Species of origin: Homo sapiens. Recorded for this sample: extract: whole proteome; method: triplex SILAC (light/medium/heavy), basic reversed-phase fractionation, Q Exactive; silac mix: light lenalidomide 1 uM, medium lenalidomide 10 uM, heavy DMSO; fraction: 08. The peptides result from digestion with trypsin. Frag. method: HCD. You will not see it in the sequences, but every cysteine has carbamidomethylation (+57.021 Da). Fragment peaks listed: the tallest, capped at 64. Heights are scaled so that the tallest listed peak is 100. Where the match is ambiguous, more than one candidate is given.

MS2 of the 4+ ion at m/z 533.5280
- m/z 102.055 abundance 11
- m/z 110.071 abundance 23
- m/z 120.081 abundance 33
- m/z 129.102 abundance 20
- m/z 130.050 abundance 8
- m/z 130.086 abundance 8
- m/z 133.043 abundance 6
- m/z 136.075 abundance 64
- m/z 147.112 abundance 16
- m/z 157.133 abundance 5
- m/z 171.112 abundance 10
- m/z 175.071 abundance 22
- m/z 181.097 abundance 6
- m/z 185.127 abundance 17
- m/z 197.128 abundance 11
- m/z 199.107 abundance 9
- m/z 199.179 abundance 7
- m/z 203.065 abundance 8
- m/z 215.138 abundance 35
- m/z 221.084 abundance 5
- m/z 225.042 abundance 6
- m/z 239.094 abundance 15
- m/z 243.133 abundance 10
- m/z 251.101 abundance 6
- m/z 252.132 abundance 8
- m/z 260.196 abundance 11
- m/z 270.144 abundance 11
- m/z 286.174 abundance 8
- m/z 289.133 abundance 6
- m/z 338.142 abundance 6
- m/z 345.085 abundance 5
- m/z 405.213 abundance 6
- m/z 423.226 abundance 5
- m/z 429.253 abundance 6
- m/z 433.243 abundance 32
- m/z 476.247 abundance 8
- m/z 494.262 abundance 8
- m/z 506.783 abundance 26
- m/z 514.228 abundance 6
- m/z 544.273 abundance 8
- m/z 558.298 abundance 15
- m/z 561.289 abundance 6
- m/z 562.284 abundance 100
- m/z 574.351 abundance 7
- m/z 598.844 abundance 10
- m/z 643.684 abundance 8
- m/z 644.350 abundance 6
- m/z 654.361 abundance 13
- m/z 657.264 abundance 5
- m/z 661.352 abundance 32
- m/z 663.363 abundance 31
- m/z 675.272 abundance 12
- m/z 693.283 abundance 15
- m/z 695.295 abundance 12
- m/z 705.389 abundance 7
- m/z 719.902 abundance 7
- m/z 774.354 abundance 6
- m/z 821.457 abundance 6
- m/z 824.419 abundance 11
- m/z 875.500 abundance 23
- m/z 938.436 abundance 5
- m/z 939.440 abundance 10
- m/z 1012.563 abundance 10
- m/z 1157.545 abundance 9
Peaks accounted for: y(1) +K 147.112, y(2) +I 260.196, y(5) +SQV 574.351, y(6) +M 705.389, y(8) +GL 875.500, y(9) +H 1012.563, y(9)^2 506.783, y(11)^2 +AI 598.844, y(12)^2 +E 663.363, y(13)^2 +I 719.902, y(17)^3 643.684, b(2) +DS 203.065, b(6) 693.283, y(1)-H2O 129.102, y(1)-NH3 130.086, y(8)-H2O^2 429.253, y(12)-H2O^2 654.361, b(3)-H2O 345.085, b(6)-H2O 675.272, b(6)-H2O^2 338.142, a(2) 175.071, E immonium 102.055, H immonium 110.071, C(cam) immonium 133.043
Peptide matches:
* DSCKTTIEAIHGLMSQVIK (prob. 0.99)
Protein: COP9 signalosome complex subunit 5 (COPS5, Q92905)